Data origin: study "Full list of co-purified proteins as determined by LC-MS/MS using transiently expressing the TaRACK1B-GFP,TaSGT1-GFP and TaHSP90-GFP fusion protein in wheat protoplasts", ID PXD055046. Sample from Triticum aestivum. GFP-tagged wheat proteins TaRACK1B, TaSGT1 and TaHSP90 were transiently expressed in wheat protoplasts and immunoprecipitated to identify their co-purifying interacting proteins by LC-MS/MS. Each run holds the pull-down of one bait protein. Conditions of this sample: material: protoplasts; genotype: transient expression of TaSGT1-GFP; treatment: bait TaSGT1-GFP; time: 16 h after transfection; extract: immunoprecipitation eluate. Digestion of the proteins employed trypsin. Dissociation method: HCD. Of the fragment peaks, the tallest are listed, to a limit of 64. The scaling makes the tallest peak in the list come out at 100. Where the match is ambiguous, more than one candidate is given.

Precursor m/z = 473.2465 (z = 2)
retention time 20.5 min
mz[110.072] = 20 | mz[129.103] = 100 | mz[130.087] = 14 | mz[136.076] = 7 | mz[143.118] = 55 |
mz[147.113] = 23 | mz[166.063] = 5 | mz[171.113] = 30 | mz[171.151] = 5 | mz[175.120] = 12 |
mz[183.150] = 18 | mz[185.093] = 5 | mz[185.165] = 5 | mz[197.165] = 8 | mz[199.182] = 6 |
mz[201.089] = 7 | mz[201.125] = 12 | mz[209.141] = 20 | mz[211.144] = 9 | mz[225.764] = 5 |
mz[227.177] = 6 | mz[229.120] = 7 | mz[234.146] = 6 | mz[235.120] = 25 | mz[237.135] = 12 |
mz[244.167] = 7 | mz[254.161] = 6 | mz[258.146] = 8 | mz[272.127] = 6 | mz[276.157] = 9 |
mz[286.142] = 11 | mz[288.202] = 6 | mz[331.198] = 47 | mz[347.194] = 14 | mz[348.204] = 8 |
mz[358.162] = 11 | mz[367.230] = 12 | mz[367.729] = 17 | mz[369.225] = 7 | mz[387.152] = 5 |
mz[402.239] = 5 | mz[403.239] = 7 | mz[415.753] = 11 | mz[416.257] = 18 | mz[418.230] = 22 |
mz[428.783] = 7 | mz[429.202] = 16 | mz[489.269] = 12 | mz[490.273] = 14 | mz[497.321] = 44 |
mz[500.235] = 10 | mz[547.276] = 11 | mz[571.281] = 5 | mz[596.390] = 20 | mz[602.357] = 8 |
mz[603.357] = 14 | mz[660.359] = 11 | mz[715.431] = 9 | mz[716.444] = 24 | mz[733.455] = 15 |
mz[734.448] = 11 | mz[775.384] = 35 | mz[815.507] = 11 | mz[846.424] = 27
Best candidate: VADIEAAEK
Estimated confidence: fair
Lower-ranked matches: VADLEAAEK - speculative
I/L variants: identical fragment masses.
Precursor neutral mass: 944.478 Da
Labelled peaks (first sequence): 129.10 [y1-H2O+]; 130.09 [y1-NH3+]; 143.12 [a2+]; 147.11 [y1+]; 171.11 [b2+]; 258.15 [a3+]; 272.13 [int. EAA]; 276.16 [y2+]; 286.14 [b3+]; 347.19 [y3+]; 358.16 [int. DIE]; 418.23 [y4+]; 429.20 [int. ADIE]; 547.28 [y5+]; 660.36 [y6+]; 775.38 [y7+]; 846.42 [y8+]
Likely co-fragmented peptide: KVIISAPSK [z=2] - 234.15 [y2+]; 331.20 [y3+]; 402.24 [y4+]; 489.27 [y5+]; 602.36 [y6+]